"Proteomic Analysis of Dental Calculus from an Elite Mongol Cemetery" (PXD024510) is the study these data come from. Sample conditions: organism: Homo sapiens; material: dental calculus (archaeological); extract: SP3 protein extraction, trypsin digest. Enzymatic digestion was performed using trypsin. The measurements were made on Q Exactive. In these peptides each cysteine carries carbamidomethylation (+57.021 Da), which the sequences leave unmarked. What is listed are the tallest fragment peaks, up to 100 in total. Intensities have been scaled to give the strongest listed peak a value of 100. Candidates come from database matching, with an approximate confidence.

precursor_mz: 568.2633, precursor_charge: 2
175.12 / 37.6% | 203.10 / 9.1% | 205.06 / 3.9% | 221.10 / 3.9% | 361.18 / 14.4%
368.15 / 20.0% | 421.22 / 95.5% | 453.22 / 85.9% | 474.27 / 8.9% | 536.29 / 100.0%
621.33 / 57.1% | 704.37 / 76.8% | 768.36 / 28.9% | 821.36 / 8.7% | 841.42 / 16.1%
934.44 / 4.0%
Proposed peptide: TEHM(+15.99)FLGER, near certain, 99%
PTMs: oxidation on M4 | Calculated mass: 1134.5128 Da | Error: -0.7 ppm | Intensity explained: 79% | Backbone bonds with an ion: 6 of 8 | Observed mass: 1134.512 Da | Stretches of unproven order: T1-E2, G7-E8
Marked peaks: 175.12 = y1; 203.10 = a2; 361.18 = y3; 368.15 = b3; 421.22 = y7-CH4SO++; 453.22 = y7++; 474.27 = y4; 621.33 = y5; 704.37 = y6-CH4SO; 768.36 = y6; 841.42 = y7-CH4SO